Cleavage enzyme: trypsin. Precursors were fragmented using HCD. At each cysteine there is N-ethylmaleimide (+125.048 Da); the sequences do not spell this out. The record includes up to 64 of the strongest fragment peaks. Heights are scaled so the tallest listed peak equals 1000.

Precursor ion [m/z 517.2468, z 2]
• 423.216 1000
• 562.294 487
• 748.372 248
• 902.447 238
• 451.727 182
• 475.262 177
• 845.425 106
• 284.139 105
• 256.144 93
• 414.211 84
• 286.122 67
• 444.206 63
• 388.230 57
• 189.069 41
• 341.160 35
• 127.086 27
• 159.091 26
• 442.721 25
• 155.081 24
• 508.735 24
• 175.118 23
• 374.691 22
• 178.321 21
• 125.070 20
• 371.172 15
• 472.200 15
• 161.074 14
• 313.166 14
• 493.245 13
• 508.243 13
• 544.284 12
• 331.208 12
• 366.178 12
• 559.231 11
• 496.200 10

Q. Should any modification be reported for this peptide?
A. Nope.

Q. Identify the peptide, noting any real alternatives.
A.
* MGPWSSGGVR	0.99

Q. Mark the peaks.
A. y1 +R at 175.118; y3 +GV at 331.208; y4 +G at 388.230; y5 +S at 475.262; y6 +S at 562.294; y7 +W at 748.372; y7 2+ at 374.691; y8 +P at 845.425; y8 2+ at 423.216; y9 +G at 902.447; y9 2+ at 451.727; b2 +MG at 189.069; b3 +P at 286.122; b4 +W at 472.200; b5 +S at 559.231; y6-H2O at 544.284; y7-NH3 2+ at 366.178; y8-H2O 2+ at 414.211; y9-H2O 2+ at 442.721; a2 at 161.074; a4 at 444.206; precursor-H2O 2+ at 508.243; precursor-NH3 2+ at 508.735; int GP-CO at 127.086; int GP at 155.081; int PW-CO at 256.144; int PW at 284.139; int GPW at 341.160; int PWS at 371.172; Imm-W at 159.091

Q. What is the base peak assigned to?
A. The ion observed at m/z 423.216 is y8 2+. It represents the last 8 residues (PWSSGGVR), charge 2+.

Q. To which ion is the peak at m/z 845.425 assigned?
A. The peak at m/z 845.425 is the ion y8, which here means the last 8 residues (PWSSGGVR), charge 1+.

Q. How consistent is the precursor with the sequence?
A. Since the calculated m/z is 517.2478, the error works out to -2.0 ppm.

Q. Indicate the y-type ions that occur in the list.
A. y1, y3, y4, y5, y6, y7, y8 and y9.